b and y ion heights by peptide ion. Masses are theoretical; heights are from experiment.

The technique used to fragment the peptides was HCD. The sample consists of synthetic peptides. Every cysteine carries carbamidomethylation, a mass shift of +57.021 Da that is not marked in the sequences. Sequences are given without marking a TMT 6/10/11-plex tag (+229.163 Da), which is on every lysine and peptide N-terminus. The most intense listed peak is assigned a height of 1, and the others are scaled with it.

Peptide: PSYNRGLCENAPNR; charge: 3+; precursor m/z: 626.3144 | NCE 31
175.12:0.62 = y1
229.13:0.06 = y4^2
289.16:0.04 = y2
386.21:0.30 = y3
414.26:0.08 = b2
424.23:0.40 = b5^2
430.69:0.08 = y7^2
452.75:0.06 = b6^2
457.25:0.21 = y4
509.29:0.13 = b7^2
571.29:0.45 = y5
577.32:0.11 = b3
589.30:0.13 = b8^2
653.82:0.43 = b9^2
691.36:0.09 = b4
700.34:0.25 = y6
710.85:0.66 = b10^2
746.36:1.00 = b11^2
775.86:0.17 = y13^2
794.89:0.04 = b12^2
851.91:1.00 = b13^2
973.45:0.08 = y8
1030.47:0.32 = y9

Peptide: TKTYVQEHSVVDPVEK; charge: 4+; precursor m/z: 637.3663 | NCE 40
331.22:0.02 = b1
344.74:0.01 = b2^2
351.22:0.08 = y4^2
376.28:0.42 = y1
395.27:0.05 = b3^2
476.80:0.29 = b4^2
482.61:0.38 = b8^3
505.32:0.49 = y2
511.62:0.28 = b9^3
526.33:0.29 = b5^2
590.36:0.57 = b6^2
604.39:0.20 = y3
616.01:0.17 = b12^3
654.88:1.00 = b7^2
701.44:0.78 = y4
723.41:0.12 = b8^2
766.93:0.07 = b9^2
816.47:0.16 = y5
879.47:0.02 = y13^2
915.53:0.08 = y6
952.59:0.03 = b4
1051.66:0.04 = b5
1179.71:0.02 = b6
1308.76:0.05 = b7

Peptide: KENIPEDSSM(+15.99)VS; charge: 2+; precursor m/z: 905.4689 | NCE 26
205.12:0.01 = y2
352.15:0.04 = y3
439.19:0.01 = y4
526.22:0.01 = y5
585.35:0.12 = b6^2
587.43:0.05 = b1
642.86:0.92 = b7^2
686.38:0.11 = b8^2
716.47:0.06 = b2
729.90:0.31 = b9^2
803.41:1.00 = b10^2
830.51:0.11 = b3
852.95:0.94 = b11^2
867.34:0.31 = y8
943.60:0.51 = b4
980.42:0.01 = y9
1169.69:0.04 = b6
1284.72:0.05 = b7
1371.75:0.03 = b8
1458.78:0.02 = b9

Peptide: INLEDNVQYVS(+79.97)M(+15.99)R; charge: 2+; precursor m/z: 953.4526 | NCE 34
175.12:0.34 = y1
322.15:0.31 = y2
343.25:0.82 = b1
457.30:0.38 = b2
489.15:0.06 = y3
570.38:0.25 = b3
699.42:0.32 = b4
814.45:1.00 = b5
928.49:0.27 = b6
1027.56:0.32 = b7
1155.62:0.38 = b8
1318.68:0.16 = b9
1417.75:0.07 = b10

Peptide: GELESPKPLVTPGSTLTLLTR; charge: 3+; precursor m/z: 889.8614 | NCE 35
175.12:0.18 = y1
276.17:0.04 = y2
287.19:0.02 = b1
389.25:0.02 = y3
416.23:0.18 = b2
502.33:0.02 = y4
529.32:0.12 = b3
529.81:0.04 = y10^2
600.36:1.00 = b7^2
603.38:0.06 = y5
648.88:0.06 = b8^2
658.36:0.36 = b4
705.42:0.54 = b9^2
716.47:0.04 = y6
745.39:0.28 = b5
754.96:0.54 = b10^2
805.48:0.54 = b11^2
817.51:0.06 = y7
882.52:0.04 = b13^2
913.57:0.02 = y15^2
926.04:0.06 = b14^2
961.57:0.08 = y9
962.10:0.24 = y16^2
976.56:0.06 = b15^2
1005.61:0.16 = y17^2
1033.10:0.04 = b16^2
1058.62:0.80 = y10
1070.13:0.06 = y18^2
1083.62:0.06 = b17^2
1126.68:0.06 = y19^2
1159.67:0.48 = y11
1199.70:0.08 = b7
1247.23:0.06 = b20^2
1258.74:0.22 = y12
1371.82:0.06 = y13
1468.87:0.80 = y14
1508.91:0.04 = b10

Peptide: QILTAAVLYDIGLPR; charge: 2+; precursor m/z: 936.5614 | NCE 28
175.12:0.03 = y1
272.17:0.14 = y2
358.23:0.42 = b1
385.26:0.05 = y3
442.28:0.08 = y4
471.31:0.39 = b2
555.36:1.00 = y5
584.40:0.31 = b3
670.39:0.04 = y6
685.44:0.16 = b4
756.48:0.14 = b5
827.52:0.14 = b6
833.45:0.06 = y7
926.59:0.18 = b7
946.54:0.09 = y8
1039.67:0.08 = b8
1045.60:0.06 = y9
1116.64:0.08 = y10
1187.68:0.07 = y11
1202.73:0.02 = b9
1288.73:0.10 = y12
1317.76:0.17 = b10
1401.81:0.08 = y13
1514.89:0.05 = y14

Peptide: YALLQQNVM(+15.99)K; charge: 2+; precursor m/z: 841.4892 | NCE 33
376.28:0.49 = y1
393.23:0.73 = b1
464.27:0.89 = b2
523.31:0.18 = y2
577.35:1.00 = b3
622.38:0.07 = y3
690.44:0.67 = b4
736.42:0.13 = y4
818.50:0.45 = b5
864.48:0.12 = y5
946.56:0.20 = b6
992.54:0.16 = y6
1060.60:0.19 = b7
1105.62:0.10 = y7
1159.67:0.17 = b8
1218.71:0.06 = y8
1289.74:0.06 = y9
1306.70:0.03 = b9

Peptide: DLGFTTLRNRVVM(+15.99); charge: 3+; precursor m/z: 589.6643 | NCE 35
166.05:0.87 = y1
265.12:0.27 = y2
345.20:0.60 = b1
452.26:0.07 = y7^2
458.28:0.13 = b2
515.30:0.87 = b3
567.33:0.27 = b8^2
624.35:0.20 = b9^2
662.37:1.00 = b4
711.90:0.33 = y12^2
751.94:0.07 = b11^2
763.42:0.33 = b5
801.47:0.13 = b12^2
864.47:0.20 = b6